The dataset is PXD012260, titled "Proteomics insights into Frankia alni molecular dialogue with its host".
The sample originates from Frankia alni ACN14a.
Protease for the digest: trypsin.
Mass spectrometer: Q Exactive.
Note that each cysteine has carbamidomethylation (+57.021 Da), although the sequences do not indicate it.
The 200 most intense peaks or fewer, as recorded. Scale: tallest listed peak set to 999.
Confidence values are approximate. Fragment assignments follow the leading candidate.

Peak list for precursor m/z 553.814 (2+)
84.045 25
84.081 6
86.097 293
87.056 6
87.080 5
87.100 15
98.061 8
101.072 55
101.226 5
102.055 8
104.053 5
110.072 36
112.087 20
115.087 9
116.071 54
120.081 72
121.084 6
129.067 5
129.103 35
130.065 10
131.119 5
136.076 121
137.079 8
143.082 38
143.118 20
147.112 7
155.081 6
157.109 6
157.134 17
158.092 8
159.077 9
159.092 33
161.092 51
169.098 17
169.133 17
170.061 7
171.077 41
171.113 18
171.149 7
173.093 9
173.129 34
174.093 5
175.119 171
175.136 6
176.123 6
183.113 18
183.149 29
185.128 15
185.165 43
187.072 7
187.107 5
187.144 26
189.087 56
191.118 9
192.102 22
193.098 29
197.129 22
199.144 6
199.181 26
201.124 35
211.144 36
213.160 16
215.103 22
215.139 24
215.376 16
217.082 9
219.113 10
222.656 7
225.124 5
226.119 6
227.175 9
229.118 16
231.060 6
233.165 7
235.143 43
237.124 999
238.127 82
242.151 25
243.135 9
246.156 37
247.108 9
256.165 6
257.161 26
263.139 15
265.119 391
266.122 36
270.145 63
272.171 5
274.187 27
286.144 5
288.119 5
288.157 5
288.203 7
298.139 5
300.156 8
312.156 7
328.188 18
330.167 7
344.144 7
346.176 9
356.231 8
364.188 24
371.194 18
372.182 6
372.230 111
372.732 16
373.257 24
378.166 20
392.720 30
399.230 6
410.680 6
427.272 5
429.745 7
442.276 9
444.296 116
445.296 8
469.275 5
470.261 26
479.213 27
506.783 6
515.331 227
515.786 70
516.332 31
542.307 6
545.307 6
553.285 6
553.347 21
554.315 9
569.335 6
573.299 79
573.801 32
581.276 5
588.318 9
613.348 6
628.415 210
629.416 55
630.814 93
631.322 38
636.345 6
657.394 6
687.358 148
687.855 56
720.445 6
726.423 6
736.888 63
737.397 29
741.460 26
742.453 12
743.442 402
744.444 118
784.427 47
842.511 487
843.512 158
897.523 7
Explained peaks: 175.119 y1 +R, 274.187 y2 +V, 373.257 y3 +V, 444.296 y4 +A, 515.331 y5 +A, 628.415 y6 +I, 743.442 y7 +D, 842.511 y8 +V, 265.119 b2 +TY, 364.188 b3 +V, 479.213 b4 +D, 157.109 y1-H2O, 158.092 y1-NH3, 257.161 y2-NH3, 356.231 y3-NH3, 427.272 y4-NH3, 247.108 b2-H2O, 346.176 b3-H2O, 237.124 a2, 545.307 precursor-NH3²⁺, 115.087 int AA-CO, 143.082 int AA, 143.118 int AV-CO, 157.134 int IA-CO, 171.113 int AV, 171.149 int VV-CO, 185.128 int IA, 187.107 int VD-CO, 199.144 int VV, 201.124 int DI-CO, 215.103 int VD, 229.118 int DI, 235.143 int YV-CO, 242.151 int AAV, 256.165 int IAA, 263.139 int YV, 300.156 int DIA, 328.188 int VDI, 371.194 int DIAA, 378.166 int YVD, 86.097 imm(L/I), 112.087 imm(R-NH3), 136.076 imm(Y), 87.100 imm(L/I) M+1, 137.079 imm(Y) M+1, 176.123 y1 M+1, 238.127 a2 M+1, 266.122 b2 M+1, 445.296 y4 M+1, 516.332 y5 M+1, 629.416 y6 M+1, 744.444 y7 M+1, 843.512 y8 M+1
What it could be:
- TYVDIAAVVR - 99%
PTMs: none
Molecular formula: C50H83N13O15
Matched intensity: 67%
Bond coverage: 8 of 9
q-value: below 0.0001
Precursor neutral mass: 1105.613 Da